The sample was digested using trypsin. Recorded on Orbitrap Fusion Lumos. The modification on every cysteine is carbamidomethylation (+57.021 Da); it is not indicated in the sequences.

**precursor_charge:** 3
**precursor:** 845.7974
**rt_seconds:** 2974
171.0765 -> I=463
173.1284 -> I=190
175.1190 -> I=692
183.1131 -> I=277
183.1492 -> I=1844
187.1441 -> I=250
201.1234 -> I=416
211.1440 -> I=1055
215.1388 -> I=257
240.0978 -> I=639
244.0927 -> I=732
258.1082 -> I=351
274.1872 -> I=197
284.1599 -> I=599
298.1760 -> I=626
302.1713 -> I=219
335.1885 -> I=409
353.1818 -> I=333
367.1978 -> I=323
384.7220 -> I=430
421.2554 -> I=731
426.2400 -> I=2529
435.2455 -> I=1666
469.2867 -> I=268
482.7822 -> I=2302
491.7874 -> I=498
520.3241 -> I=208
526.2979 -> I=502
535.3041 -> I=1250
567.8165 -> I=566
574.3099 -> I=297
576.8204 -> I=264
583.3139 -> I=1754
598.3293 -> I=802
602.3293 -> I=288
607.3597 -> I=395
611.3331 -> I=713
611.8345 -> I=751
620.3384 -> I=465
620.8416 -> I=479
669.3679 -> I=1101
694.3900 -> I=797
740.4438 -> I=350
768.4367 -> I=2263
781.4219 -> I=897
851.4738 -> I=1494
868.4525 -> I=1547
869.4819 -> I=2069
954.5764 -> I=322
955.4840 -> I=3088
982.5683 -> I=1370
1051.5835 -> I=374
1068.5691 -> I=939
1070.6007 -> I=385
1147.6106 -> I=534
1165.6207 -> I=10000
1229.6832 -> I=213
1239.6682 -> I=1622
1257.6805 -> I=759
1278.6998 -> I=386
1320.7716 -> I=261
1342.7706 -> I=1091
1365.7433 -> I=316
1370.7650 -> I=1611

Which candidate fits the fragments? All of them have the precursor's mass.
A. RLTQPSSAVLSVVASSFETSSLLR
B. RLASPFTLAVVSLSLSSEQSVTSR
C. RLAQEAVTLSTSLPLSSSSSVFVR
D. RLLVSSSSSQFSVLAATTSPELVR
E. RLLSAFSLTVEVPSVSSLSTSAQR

C fits best.

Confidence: 99%
Annotated peaks: 173.1284: internal-VT-28 | 175.1190: y1 | 183.1131: internal-VT-18 | 183.1492: internal-LP-28 | 187.1441: internal-TL-28 | 201.1234: internal-VT | 211.1440: internal-LP | 215.1388: internal-TL | 240.0978: internal-QE-18 | 258.1082: internal-QE | 274.1872: y2 | 284.1599: internal-TLS-18 | 298.1760: internal-SLP | 302.1713: internal-TLS | 335.1885: b6^2 | 384.7220: b7^2 | 421.2554: y3 | 426.2400: b8-18^2 | 435.2455: b8^2 | 469.2867: b4 | 482.7822: b9-18^2 | 491.7874: b9^2 | 520.3241: y4 | 526.2979: b10-18^2 | 535.3041: b10^2 | 574.3099: y11-18^2 | 576.8204: b11-18^2 | 583.3139: y11^2 | 598.3293: b5 | 607.3597: y5 | 620.3384: b12-18^2 | 620.8416: b12-18^2+i | 669.3679: b6 | 694.3900: y6 | 740.4438: a7 | 768.4367: b7 | 781.4219: y7 | 851.4738: b8-18 | 868.4525: y8 | 869.4819: b8 | 954.5764: a9 | 955.4840: y9 | 982.5683: b9 | 1051.5835: b10-18 | 1068.5691: y10 | 1147.6106: y11-18 | 1165.6207: y11 | 1229.6832: a12 | 1239.6682: b12-18 | 1257.6805: b12 | 1278.6998: y12 | 1342.7706: a13 | 1365.7433: y13 | 1370.7650: b13